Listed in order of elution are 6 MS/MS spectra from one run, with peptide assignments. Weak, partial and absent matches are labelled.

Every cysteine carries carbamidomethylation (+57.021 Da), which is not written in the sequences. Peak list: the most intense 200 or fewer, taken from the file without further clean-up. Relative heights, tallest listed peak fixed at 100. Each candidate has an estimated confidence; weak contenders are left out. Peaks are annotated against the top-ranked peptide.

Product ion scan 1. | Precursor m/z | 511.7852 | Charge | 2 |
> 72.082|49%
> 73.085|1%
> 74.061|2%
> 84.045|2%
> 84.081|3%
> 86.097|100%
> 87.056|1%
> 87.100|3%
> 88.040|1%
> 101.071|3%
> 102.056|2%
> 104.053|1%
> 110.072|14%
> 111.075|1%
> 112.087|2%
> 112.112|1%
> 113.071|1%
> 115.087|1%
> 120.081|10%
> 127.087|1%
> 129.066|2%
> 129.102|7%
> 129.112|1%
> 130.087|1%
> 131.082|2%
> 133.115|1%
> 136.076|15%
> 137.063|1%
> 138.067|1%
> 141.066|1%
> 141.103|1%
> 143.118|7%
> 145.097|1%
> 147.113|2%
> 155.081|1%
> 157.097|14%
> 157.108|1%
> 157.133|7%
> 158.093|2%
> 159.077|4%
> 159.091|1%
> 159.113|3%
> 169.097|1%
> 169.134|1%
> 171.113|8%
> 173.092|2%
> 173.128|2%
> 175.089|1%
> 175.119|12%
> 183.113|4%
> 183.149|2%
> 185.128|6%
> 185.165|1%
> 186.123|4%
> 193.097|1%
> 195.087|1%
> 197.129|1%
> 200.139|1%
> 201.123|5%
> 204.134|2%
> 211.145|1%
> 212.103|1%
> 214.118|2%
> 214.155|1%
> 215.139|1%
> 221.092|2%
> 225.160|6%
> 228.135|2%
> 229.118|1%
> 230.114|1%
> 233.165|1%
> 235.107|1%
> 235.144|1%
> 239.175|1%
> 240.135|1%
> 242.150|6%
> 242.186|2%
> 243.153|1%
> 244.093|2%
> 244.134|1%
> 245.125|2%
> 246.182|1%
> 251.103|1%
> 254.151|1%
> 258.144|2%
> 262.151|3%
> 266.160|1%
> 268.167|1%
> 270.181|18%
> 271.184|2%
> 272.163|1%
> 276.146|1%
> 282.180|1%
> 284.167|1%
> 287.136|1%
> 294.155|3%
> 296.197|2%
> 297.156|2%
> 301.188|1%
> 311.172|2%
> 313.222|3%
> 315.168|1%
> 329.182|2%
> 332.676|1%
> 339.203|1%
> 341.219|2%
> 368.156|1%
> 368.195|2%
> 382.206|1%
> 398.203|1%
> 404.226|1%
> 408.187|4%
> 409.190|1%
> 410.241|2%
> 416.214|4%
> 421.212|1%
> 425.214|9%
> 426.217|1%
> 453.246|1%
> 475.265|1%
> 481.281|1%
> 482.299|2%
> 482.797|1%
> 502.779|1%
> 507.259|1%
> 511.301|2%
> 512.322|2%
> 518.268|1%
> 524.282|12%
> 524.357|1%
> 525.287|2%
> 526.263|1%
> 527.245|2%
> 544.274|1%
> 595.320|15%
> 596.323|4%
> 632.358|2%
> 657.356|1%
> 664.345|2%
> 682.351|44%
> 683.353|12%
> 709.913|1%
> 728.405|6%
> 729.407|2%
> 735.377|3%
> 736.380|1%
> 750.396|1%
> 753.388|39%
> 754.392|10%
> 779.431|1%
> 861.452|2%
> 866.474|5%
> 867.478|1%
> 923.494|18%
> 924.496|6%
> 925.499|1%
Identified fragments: 72.082 immonium V, 73.085 immonium V iso1, 86.097 immonium L/I, 87.100 immonium L/I iso1, 112.087 immonium R-NH3, 129.102 a2, 129.112 immonium R, 131.082 AS-CO internal, 136.076 immonium Y, 141.066 AS-H2O internal, 143.118 GL-CO internal, 157.097 b2, 157.108 y1-H2O, 157.133 LA-CO internal, 158.093 y1-NH3, 159.077 AS internal, 171.113 GL internal, 175.119 y1, 185.128 LA internal, 212.103 ASA-H2O internal, 230.114 ASA internal, 240.135 SAV-H2O internal, 242.150 GLA internal, 242.186 a3, 243.153 GLA internal iso1, 245.125 y2-NH3, 251.103 YS internal, 258.144 SAV internal, 262.151 y2, 270.181 b3, 271.184 b3 iso1, 313.222 a4, 329.182 GLAS internal, 332.676 y6-H2O++, 341.219 b4, 368.195 y7-H2O++, 408.187 y3-NH3, 409.190 y3-NH3 iso1, 410.241 b5-H2O, 425.214 y3, 426.217 y3 iso1, 453.246 y9-H2O++, 481.281 b6-H2O, 502.779 precursor-H2O++, 507.259 y4-NH3, 524.282 y4, 525.287 y4 iso1, 595.320 y5, 596.323 y5 iso1, 664.345 y6-H2O, 682.351 y6, 683.353 y6 iso1, 735.377 y7-H2O, 736.380 y7-H2O iso1, 753.388 y7, 754.392 y7 iso1, 866.474 y8, 867.478 y8 iso1, 923.494 y9, 924.496 y9 iso1, 925.499 y9 iso2
Best match: VGLASAVYSR
ID confidence: very strong
Mods: none; Source protein: DNA-binding protein (MXAN_1894, Q1DB34); Observed mass: 1021.556 Da; Residues whose order the peaks leave open: none

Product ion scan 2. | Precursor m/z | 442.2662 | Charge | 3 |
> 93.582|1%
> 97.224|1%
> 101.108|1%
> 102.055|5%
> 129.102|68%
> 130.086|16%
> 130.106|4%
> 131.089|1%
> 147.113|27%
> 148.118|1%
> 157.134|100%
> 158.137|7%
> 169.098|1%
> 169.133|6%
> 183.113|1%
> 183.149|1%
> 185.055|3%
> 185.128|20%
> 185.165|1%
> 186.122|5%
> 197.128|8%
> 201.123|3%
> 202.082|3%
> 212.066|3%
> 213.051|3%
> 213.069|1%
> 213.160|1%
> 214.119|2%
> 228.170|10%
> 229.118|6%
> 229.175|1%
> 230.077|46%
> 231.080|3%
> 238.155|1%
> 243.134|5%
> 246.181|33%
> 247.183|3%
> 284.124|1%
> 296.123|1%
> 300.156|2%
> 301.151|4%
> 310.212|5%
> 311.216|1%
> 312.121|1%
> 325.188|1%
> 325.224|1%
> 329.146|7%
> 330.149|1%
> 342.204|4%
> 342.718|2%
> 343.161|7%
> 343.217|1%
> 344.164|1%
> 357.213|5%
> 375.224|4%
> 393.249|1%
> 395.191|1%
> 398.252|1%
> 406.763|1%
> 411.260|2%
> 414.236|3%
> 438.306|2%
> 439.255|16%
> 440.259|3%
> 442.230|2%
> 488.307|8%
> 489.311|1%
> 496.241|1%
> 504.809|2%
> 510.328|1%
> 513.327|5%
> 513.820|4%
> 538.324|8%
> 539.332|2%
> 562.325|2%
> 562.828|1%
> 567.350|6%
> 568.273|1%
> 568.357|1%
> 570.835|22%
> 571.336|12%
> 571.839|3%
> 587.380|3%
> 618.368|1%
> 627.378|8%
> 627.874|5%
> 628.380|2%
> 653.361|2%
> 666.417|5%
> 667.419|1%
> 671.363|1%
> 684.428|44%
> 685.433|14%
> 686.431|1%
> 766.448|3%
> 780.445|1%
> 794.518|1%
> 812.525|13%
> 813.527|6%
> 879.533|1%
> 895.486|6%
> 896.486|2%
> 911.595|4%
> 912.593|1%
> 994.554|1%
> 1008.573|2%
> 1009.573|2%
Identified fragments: 101.108 immonium K, 102.055 immonium E, 129.102 y1-H2O, 130.086 y1-NH3, 130.106 y1-H2O iso1, 131.089 y1-NH3 iso1, 147.113 y1, 148.118 y1 iso1, 157.134 a2, 158.137 a2 iso1, 169.133 PV-CO internal, 185.128 b2, 185.165 VL-CO internal, 186.122 NV-CO internal, 197.128 PV internal, 201.123 LD-CO internal, 202.082 DN-CO internal, 213.160 VL internal, 214.119 NV internal, 228.170 y2-H2O, 229.118 LD internal, 229.175 y2-H2O iso1, 230.077 DN internal, 231.080 DN internal iso1, 243.134 LE internal, 246.181 y2, 247.183 y2 iso1, 300.156 b3, 310.212 PVL internal, 311.216 PVL internal iso1, 325.224 VKP internal, 329.146 DNV internal, 330.149 DNV internal iso1, 342.204 VLE internal, 342.718 y6++, 343.161 LDN internal, 343.217 y6++ iso1, 344.164 LDN internal iso1, 357.213 y3-H2O, 375.224 y3, 398.252 y7-NH3++, 406.763 y7++, 438.306 KPVL internal, 439.255 PVLE internal, 440.259 PVLE internal iso1, 442.230 LDNV internal, 488.307 y4, 489.311 y4 iso1, 496.241 b5-NH3, 504.809 y9-NH3++, 538.324 PVLEV internal, 539.332 PVLEV internal iso1, 562.325 y10-NH3++, 562.828 y10-NH3++ iso1, 570.835 y10++, 571.336 y10++ iso1, 571.839 y10++ iso2, 587.380 y5, 618.368 y11-H2O++, 627.378 y11++, 627.874 y11++ iso1, 628.380 y11++ iso2, 666.417 y6-H2O, 667.419 y6-H2O iso1, 684.428 y6, 685.433 y6 iso1, 686.431 y6 iso2, 794.518 y7-H2O, 812.525 y7, 813.527 y7 iso1, 911.595 y8, 912.593 y8 iso1
Best match: ALDNVKPVLEVK
ID confidence: very strong
Mods: none; Source protein: Small ribosomal subunit protein uS7 (rpsG, Q1D778); Observed mass: 1323.777 Da; Residues whose order the peaks leave open: none

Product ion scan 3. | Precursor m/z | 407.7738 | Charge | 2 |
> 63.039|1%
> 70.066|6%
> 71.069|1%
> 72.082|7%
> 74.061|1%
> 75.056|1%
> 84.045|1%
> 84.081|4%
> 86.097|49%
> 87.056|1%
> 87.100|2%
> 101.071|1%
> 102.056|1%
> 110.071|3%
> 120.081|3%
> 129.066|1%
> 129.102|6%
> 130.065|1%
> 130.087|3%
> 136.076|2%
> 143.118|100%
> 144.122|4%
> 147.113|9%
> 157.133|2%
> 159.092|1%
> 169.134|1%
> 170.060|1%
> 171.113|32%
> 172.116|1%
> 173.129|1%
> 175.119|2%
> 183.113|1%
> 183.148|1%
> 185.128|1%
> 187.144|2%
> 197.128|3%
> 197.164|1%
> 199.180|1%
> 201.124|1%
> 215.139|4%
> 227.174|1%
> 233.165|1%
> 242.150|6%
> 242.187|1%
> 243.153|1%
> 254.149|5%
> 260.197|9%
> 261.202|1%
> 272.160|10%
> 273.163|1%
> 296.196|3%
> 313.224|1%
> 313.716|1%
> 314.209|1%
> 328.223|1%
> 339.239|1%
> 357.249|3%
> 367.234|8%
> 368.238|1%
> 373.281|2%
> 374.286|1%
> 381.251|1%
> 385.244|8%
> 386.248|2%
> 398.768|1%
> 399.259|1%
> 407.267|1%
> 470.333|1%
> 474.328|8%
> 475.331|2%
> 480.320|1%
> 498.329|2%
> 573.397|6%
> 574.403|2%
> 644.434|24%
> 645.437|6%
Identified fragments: 72.082 immonium V, 74.061 immonium T, 84.081 immonium K-NH3, 86.097 immonium L/I, 87.100 immonium L/I iso1, 129.102 y1-H2O, 130.087 y1-NH3, 143.118 a2, 144.122 a2 iso1, 147.113 y1, 157.133 LA-CO internal, 171.113 b2, 172.116 b2 iso1, 173.129 VT-CO internal, 183.113 VT-H2O internal, 185.128 LA internal, 187.144 TL-CO internal, 197.128 TL-H2O internal, 199.180 LI-CO internal, 201.124 VT internal, 215.139 TL internal, 227.174 LI internal, 242.150 b3, 242.187 y2-H2O, 243.153 b3 iso1, 254.149 AVT-H2O internal, 260.197 y2, 261.202 y2 iso1, 272.160 AVT internal, 273.163 AVT internal iso1, 313.716 y6-H2O++, 314.209 y6-NH3++, 328.223 TLI internal, 373.281 y3, 374.286 y3 iso1, 385.244 LAVT internal, 386.248 LAVT internal iso1, 398.768 precursor-H2O++, 399.259 precursor-NH3++, 474.328 y4, 475.331 y4 iso1, 573.397 y5, 574.403 y5 iso1, 644.434 y6, 645.437 y6 iso1
Best match: GLAVTLIK
ID confidence: very strong
Mods: none; Source protein: CTP synthase (pyrG, Q1DDB7); Observed mass: 813.533 Da; Residues whose order the peaks leave open: G1-L2

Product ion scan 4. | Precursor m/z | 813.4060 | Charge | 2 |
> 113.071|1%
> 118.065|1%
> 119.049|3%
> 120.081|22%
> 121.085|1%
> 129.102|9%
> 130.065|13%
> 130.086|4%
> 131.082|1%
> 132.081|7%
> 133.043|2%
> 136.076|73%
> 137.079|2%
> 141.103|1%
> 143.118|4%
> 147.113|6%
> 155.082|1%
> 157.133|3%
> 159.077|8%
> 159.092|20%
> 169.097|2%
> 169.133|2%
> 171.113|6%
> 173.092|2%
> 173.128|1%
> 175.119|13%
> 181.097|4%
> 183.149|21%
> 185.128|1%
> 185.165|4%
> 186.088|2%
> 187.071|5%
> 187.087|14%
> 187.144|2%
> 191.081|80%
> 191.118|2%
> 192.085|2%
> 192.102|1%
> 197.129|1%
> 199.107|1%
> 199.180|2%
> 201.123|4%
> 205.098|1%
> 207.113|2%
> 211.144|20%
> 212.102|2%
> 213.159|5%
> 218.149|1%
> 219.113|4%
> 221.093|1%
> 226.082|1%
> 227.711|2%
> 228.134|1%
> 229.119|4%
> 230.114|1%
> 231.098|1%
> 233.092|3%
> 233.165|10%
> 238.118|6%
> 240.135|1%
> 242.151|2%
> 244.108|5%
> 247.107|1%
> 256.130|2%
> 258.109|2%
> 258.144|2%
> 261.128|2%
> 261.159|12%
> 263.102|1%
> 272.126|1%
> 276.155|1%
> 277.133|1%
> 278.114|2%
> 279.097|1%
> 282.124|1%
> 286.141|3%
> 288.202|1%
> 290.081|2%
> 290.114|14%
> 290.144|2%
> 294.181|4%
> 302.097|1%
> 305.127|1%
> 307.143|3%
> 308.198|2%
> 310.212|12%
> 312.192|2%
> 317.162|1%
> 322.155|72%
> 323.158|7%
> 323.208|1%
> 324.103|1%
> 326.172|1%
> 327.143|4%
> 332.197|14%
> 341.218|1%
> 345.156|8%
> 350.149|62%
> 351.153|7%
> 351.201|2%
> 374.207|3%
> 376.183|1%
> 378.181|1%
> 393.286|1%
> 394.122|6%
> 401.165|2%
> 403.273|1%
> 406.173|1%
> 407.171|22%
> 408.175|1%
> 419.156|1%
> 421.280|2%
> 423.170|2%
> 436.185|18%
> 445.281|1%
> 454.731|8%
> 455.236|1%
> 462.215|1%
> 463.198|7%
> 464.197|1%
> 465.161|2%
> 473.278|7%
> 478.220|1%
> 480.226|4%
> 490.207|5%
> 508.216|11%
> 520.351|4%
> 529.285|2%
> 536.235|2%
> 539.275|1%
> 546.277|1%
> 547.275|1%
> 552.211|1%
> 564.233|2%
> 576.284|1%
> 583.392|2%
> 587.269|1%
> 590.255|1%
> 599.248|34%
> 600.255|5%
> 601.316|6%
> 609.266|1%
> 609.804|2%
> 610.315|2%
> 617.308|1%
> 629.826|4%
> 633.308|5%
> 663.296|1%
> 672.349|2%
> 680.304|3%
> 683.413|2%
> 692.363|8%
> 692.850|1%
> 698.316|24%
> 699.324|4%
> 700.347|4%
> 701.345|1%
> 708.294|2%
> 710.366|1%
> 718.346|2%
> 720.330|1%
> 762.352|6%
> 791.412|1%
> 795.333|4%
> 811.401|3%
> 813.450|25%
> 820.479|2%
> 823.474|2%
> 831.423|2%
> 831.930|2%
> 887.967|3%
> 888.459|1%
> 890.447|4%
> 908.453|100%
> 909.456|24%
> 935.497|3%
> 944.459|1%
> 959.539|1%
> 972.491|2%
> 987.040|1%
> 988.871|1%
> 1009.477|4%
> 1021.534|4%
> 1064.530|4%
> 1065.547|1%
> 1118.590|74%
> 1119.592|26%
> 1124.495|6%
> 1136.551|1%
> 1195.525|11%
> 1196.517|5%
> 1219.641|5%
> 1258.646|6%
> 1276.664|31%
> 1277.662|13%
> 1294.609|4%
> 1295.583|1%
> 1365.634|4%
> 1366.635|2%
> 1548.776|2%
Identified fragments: 129.102 y1-H2O, 130.086 y1-NH3, 131.082 GT-CO internal, 133.043 immonium C(cam), 136.076 immonium Y, 137.079 immonium Y iso1, 147.113 y1, 159.077 GT internal, 159.092 immonium W, 171.113 TP-CO internal, 181.097 TP-H2O internal, 183.149 PI-CO internal, 185.165 IV-CO internal, 199.107 TP internal, 211.144 PI internal, 213.159 IV internal, 238.118 GTP-H2O internal, 244.108 WG internal, 256.130 GTP internal, 258.144 y2-H2O, 276.155 y2, 290.081 CE internal, 294.181 TPI-H2O internal, 308.198 PIP internal, 310.212 PIV internal, 312.192 TPI internal, 322.155 a2, 323.158 a2 iso1, 324.103 YC internal, 327.143 WGT-H2O internal, 345.156 WGT internal, 350.149 b2, 351.153 b2 iso1, 407.171 b3, 408.175 b3 iso1, 419.156 y3-NH3, 421.280 PIPI internal, 423.170 VYC internal, 436.185 y3, 454.731 y7++, 455.236 y7++ iso1, 473.278 PIVY internal, 480.226 a4, 490.207 b4-H2O, 508.216 b4, 520.351 PIPIV internal, 552.211 VYCE internal, 599.248 y4, 600.255 y4 iso1, 601.316 y10-H2O++, 629.826 y11-H2O++, 633.308 PIVYC internal, 680.304 y5-H2O, 683.413 PIPIVY internal, 698.316 y5, 699.324 y5 iso1, 700.347 b6-H2O, 701.345 b6-H2O iso1, 762.352 PIVYCE internal, 811.401 y6, 890.447 y7-H2O, 908.453 y7, 909.456 y7 iso1, 1021.534 y8, 1118.590 y9, 1119.592 y9 iso1, 1219.641 y10, 1258.646 y11-H2O, 1276.664 y11, 1277.662 y11 iso1
Best match: YWGTPIPIVYCEK
ID confidence: very strong
Mods: only the fixed ones; Source protein: Leucine--tRNA ligase (leuS, Q1D366); Observed mass: 1624.797 Da; Residues whose order the peaks leave open: Y1-W2

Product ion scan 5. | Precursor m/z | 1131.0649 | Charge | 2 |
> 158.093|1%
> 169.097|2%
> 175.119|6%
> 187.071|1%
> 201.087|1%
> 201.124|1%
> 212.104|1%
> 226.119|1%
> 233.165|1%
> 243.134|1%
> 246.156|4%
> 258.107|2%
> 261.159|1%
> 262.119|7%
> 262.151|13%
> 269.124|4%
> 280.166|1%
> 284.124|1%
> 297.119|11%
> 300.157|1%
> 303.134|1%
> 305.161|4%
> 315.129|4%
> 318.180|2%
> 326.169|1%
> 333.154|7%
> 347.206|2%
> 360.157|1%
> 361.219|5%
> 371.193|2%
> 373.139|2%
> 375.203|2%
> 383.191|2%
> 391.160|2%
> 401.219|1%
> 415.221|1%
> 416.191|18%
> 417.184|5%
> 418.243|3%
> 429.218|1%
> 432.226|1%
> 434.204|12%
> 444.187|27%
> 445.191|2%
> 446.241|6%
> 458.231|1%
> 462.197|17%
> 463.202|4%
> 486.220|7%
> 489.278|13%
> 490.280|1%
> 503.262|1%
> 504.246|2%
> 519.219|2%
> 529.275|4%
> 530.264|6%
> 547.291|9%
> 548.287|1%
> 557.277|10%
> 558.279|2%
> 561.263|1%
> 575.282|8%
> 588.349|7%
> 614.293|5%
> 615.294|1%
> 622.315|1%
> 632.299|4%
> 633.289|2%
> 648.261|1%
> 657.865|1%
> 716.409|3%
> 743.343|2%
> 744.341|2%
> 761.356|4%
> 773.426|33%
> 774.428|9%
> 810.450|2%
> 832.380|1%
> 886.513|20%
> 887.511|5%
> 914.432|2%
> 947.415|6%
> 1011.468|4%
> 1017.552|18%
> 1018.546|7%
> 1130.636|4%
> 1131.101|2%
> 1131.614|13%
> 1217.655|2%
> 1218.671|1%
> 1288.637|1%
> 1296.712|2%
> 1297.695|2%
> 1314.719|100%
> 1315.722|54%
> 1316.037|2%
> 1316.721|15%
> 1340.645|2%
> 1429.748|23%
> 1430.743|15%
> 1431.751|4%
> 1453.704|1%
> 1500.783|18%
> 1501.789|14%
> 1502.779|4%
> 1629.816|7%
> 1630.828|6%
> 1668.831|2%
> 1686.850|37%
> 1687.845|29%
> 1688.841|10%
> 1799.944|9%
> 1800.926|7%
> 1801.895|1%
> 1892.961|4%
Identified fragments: 158.093 y1-NH3, 175.119 y1, 187.071 GE internal, 201.087 b2, 201.124 SL internal, 233.165 FI-CO internal, 258.107 b3, 261.159 FI internal, 262.119 GGF internal, 262.151 y2, 284.124 ADP internal, 297.119 b4-H2O, 300.157 IGE internal, 315.129 b4, 318.180 GFI internal, 333.154 AGGF internal, 361.219 y3, 371.193 IGEA internal, 375.203 GGFI internal, 429.218 PSLM internal, 434.204 a5, 444.187 b5-H2O, 445.191 b5-H2O iso1, 462.197 b5, 463.202 b5 iso1, 489.278 y4, 490.280 y4 iso1, 547.291 a6, 557.277 b6-H2O, 558.279 b6-H2O iso1, 575.282 b6, 588.349 y5, 614.293 b7-H2O, 615.294 b7-H2O iso1, 632.299 b7, 657.865 y12++, 716.409 y6, 743.343 b8-H2O, 744.341 b8-H2O iso1, 761.356 b8, 773.426 y7, 774.428 y7 iso1, 832.380 b9, 886.513 y8, 887.511 y8 iso1, 947.415 b10, 1017.552 y9, 1018.546 y9 iso1, 1217.655 y11, 1296.712 y12-H2O, 1297.695 y12-NH3, 1314.719 y12, 1315.722 y12 iso1, 1316.721 y12 iso2, 1429.748 y13, 1430.743 y13 iso1, 1431.751 y13 iso2, 1500.783 y14, 1501.789 y14 iso1, 1629.816 y15, 1630.828 y15 iso1, 1668.831 y16-H2O, 1686.850 y16, 1687.845 y16 iso1, 1688.841 y16 iso2, 1799.944 y17
Best match: EAGGFIGEADPSLMIGQVQVSR
ID confidence: very strong
Mods: none; Source protein: 3-hydroxy-3-methylglutaryl coenzyme A reductase (MXAN_5020, Q1D2E8); Observed mass: 2260.115 Da; Residues whose order the peaks leave open: E1-A2, S12-L13

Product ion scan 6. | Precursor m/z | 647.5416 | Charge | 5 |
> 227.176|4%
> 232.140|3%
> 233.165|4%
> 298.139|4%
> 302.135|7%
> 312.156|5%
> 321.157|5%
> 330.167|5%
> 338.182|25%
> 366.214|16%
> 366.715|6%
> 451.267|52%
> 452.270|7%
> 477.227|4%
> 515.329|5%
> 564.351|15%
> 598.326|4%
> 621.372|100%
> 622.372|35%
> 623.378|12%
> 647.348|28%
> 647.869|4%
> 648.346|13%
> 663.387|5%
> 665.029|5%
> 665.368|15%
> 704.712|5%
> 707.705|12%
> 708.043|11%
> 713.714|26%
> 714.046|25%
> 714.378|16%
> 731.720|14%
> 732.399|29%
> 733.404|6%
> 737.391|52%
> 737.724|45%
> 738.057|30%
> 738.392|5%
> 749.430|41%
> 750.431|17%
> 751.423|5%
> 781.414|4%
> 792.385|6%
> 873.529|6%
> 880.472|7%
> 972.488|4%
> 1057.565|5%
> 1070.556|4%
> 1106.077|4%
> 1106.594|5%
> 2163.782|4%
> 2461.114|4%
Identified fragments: 227.176 LL internal, 302.135 TEA internal, 312.156 VTE-H2O internal, 321.157 b4-H2O, 330.167 VTE internal, 338.182 y2, 451.267 y3, 452.270 y3 iso1, 564.351 y4, 621.372 y5, 622.372 y5 iso1, 623.378 y5 iso2, 732.399 y6-NH3, 733.404 y6-NH3 iso1, 749.430 y6, 750.431 y6 iso1, 880.472 y7
Best match: GSPPTLLETLAQRLHDHSVTEAMQGLLYR
ID confidence: weak
Observed mass: 3232.672 Da

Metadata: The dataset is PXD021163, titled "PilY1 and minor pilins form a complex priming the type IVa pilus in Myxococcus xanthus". The origin of the sample is Myxococcus xanthus DK 1622. The study asks how PilY1 and four minor pilins contribute to type IVa pilus extension in Myxococcus xanthus. Label-free proteomics was used on whole-cell extracts of cells grown on CTT agar and on pull-downs of tagged PilY1.3 or PilW3 against tagged GFP controls, to find interaction partners within the pilus machine. Digestion was done with trypsin. MS used: Q Exactive.